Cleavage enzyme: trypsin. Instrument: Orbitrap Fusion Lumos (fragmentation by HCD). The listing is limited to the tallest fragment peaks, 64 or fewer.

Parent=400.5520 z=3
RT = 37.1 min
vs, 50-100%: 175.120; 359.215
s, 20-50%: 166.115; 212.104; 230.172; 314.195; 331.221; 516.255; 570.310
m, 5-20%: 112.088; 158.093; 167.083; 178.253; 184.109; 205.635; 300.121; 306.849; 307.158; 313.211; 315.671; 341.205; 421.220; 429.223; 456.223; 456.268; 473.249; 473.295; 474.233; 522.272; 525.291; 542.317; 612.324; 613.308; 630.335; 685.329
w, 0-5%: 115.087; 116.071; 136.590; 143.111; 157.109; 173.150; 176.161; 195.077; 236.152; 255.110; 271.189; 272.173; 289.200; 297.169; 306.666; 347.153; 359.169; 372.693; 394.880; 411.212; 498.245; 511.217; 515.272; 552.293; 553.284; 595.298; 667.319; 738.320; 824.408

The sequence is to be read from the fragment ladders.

For precursor m/z 400.5520 and charge 3+: neutral mass 1198.634 Da.

Stepping through the y ions from the C-terminus, beginning from water plus a proton (19.018):
y1 175.120: +156.102 = R
y2 331.221: +156.101 = R
y? 630.335: +299.114 = unidentified residues
Between the last y ion and the whole peptide (MH+): 569.31 = unidentified residues

b ions read from the N-terminal end; the starting point is a proton (1.007):
b1 359.215: +358.208 = E with the terminal +229.16
b2 456.268: +97.053 = P
b3 570.310: +114.042 = N

What the steps support is [TMT6plex]-EPN[299.114]RR; they leave the rest open.

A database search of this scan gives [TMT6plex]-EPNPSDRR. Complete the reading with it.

PSD weighs 299.112, for the gap of 299.114.
Its calculated mass is 1198.626 Da, and the precursor gives 1198.634.

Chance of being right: 0.99
Annotated peaks:
ion	m/z
y1+	175.120
y2+	331.221
y2++	166.115
y5+	630.335
y5++	315.671
y6++	372.693
y7++	421.220
b1+	359.215
b2+	456.268
b3+	570.310
y1-H2O+	157.109
y1-NH3+	158.093
y2-H2O+	313.211
y2-NH3+	314.195
y3-NH3+	429.223
y4-H2O+	515.272
y4-NH3+	516.255
y5-H2O+	612.324
y5-NH3+	613.308
y5-H2O++	306.666
y5-NH3++	307.158
y7-NH3+	824.408
b3-NH3+	553.284
a3+	542.317
precursor-NH3+++	394.880
internal PN-CO	184.109
internal PN	212.104
internal PSD	300.121
internal SDR	359.169
internal PSDR	456.223
internal PNPSD	511.217
internal PNPSDR	667.319
imm(R-NH3)	112.088
cleaved tag	230.172